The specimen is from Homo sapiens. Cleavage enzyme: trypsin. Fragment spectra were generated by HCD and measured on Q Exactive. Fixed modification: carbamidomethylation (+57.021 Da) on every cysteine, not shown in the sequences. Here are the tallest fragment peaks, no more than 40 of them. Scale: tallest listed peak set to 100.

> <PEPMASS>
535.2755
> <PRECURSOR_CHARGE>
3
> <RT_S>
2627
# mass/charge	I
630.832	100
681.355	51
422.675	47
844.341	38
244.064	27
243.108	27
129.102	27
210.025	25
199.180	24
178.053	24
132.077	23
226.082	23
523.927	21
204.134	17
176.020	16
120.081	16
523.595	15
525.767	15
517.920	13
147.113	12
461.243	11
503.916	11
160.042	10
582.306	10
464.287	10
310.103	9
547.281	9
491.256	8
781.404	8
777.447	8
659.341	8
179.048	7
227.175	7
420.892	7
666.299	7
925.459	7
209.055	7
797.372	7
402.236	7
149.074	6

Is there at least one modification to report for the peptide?
No, none.

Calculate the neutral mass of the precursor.
In daltons, 1602.805, from (m/z − 1.00728) × 3.

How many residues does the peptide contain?
The peptide has 14 residues.

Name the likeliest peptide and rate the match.
NQTPIEERGDLFGK [very strong]

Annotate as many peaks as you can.
| m/z | ion |
|---|---|
| 120.081 | imm F |
| 129.102 | y(1)-18 |
| 147.113 | y(1) |
| 204.134 | y(2) |
| 226.082 | b(2)-17 |
| 243.108 | b(2) |
| 420.892 | y(11)^3+ |
| 461.243 | y(8)^2+ |
| 464.287 | y(4) |
| 525.767 | y(9)^2+ |
| 582.306 | y(10)^2+ |
| 630.832 | y(11)^2+ |
| 681.355 | y(12)^2+ |